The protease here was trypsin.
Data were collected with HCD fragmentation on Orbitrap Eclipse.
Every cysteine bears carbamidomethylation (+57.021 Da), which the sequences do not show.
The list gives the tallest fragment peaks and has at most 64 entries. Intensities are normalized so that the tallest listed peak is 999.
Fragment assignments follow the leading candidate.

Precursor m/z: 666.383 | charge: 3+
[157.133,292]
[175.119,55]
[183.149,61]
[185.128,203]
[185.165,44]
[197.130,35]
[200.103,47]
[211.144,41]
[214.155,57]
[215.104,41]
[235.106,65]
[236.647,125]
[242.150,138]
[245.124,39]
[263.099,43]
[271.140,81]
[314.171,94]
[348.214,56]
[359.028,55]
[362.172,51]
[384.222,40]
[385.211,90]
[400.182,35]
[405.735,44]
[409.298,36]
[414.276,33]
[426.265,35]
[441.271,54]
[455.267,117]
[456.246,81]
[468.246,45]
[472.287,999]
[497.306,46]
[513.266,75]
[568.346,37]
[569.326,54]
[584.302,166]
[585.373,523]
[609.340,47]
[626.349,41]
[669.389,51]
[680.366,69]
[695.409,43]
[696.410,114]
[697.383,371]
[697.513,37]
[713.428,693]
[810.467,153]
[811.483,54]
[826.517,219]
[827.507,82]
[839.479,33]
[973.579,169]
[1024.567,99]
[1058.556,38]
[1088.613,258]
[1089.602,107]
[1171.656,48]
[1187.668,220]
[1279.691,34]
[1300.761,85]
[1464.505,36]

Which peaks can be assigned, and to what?
mz,ion
472.287,y4
713.428,y6
585.373,y5
697.383,b7
157.133,a2
1088.613,y9
1187.668,y10
826.517,y7
185.128,b2
973.579,y8
584.302,b6
810.467,b8
242.150,QI internal
236.647,y4^2+
455.267,y4-17
696.410,y6-17
1024.567,b10
314.171,b3
385.211,b4
1300.761,y11
456.246,b5
271.140,AAQ internal
680.366,b7-17
183.149,LP-28 internal
214.155,QI-28 internal
348.214,y6-18^2+
175.119,y1
441.271,IIVD internal
669.389,a7
362.172,VDF internal
1171.656,b11
200.103,AQ internal
695.409,y6-18
211.144,LP internal
215.104,VD internal
384.222,AAQI internal
245.124,y2-17
568.346,y5-17
400.182,EAAQ internal

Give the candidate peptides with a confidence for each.
ALEAAQIIVDFLQLPLSR
Confidence: 0.99

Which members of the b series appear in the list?
b2, b3, b4, b5, b6, b7, b8, b10 and b11.

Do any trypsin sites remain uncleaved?
None present.

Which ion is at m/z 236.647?
m/z 236.647 corresponds to y4^2+, i.e. the last 4 residues (PLSR), charge 2+.